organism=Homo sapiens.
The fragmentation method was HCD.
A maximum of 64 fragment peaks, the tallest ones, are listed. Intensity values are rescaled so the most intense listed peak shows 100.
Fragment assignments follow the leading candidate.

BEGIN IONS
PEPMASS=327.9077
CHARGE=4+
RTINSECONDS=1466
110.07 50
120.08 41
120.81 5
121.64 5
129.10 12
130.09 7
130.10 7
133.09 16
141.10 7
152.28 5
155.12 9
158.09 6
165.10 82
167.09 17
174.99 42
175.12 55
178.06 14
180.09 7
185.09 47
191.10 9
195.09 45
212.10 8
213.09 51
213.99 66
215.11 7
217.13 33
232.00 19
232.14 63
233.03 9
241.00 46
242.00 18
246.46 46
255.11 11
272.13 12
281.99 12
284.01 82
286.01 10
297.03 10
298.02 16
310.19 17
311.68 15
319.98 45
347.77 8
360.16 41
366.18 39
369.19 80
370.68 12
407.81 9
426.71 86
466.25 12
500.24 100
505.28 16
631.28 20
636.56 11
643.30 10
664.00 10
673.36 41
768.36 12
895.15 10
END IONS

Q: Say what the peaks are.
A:
ion	m/z
y(1) +R	175.12
y(2) +G	232.14
y(3)++ +P	165.10
y(4) +H	466.25
y(5)++ +R	311.68
y(6)++ +D	369.19
y(6)+++	246.46
y(7)++ +D	426.71
y(8)++ +F	500.24
y(9)+++ +P	366.18
b(2) +PD	213.09
y(1)-NH3	158.09
y(2)-NH3	215.11
a(2)	185.09
internal-DR	272.13
internal-DPF	360.16
internal-PFDDR	631.28
imm. H	110.07
imm. F	120.08

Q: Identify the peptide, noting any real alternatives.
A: PDPFDDRHPGR, probability 99%

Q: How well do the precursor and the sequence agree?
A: Using the theoretical m/z of 327.9075, one obtains an error of +0.8 ppm.

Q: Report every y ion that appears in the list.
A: y1, y2, y3, y4, y5, y6, y7, y8 and y9.